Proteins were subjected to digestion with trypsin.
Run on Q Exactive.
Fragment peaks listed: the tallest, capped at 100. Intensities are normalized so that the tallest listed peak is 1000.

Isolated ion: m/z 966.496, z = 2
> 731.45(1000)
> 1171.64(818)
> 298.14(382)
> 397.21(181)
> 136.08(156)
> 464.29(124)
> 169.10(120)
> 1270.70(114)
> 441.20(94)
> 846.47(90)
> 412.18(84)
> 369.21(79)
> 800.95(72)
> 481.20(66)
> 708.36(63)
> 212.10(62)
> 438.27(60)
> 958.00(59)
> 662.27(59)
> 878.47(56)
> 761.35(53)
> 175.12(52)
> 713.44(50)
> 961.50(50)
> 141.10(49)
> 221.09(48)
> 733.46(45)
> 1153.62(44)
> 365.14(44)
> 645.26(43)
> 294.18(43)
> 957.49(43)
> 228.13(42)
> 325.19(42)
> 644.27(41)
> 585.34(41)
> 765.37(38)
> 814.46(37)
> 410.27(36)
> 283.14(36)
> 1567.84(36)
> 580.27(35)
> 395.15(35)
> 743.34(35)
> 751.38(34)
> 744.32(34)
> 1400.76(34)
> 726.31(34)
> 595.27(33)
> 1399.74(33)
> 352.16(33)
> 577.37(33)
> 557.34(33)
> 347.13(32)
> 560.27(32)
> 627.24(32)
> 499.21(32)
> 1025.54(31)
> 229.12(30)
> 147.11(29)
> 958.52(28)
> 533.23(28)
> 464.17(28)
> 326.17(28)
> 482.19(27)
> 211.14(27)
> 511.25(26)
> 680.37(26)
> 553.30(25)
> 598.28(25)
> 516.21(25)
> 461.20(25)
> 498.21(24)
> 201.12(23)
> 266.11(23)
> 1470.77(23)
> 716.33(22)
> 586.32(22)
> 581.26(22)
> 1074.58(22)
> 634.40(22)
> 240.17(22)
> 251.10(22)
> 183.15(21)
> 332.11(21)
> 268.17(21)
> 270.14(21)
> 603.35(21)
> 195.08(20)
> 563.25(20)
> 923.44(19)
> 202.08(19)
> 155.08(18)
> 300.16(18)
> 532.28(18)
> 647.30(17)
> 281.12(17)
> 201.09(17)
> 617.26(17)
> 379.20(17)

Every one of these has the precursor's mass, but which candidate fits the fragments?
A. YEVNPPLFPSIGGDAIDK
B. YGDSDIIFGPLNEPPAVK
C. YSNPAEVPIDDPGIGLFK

C fits best. Matches among the b and y ions: 1 for A, 2 for B and 20 for C.

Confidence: almost certain
Peak identities:
136.08  imm. Y
141.10  PA-CO internal
147.11  y1
155.08  PG internal
169.10  PA internal
183.15  PI-CO internal
201.09  AE internal
201.12  EV-CO internal
202.08  SN internal
211.14  PI internal
212.10  NP internal
228.13  GIG internal
229.12  EV internal
251.10  b2
268.17  PGI internal
283.14  NPA internal
294.18  y2
298.14  PAE internal
300.16  AEV internal
325.19  PGIG internal
326.17  EVP internal
347.13  b3-H2O
365.14  b3
397.21  PAEV internal
412.18  NPAE internal
438.27  PGIGL internal
441.20  PIDD internal
464.29  y4
516.21  b5-NH3
533.23  b5
577.37  y5
586.32  y11²⁺
595.27  PIDDPG internal
634.40  y6
644.27  b6-H2O
645.26  b6-NH3
662.27  b6
731.45  y7
743.34  b7-H2O
744.32  b7-NH3
761.35  b7
846.47  y8
957.49  p-H2O²⁺
958.00  p-H2O²⁺ 13C
961.50  y9
1074.58  y10
1153.62  y11-H2O
1171.64  y11
1270.70  y12
1399.74  y13
1470.77  y14
1567.84  y15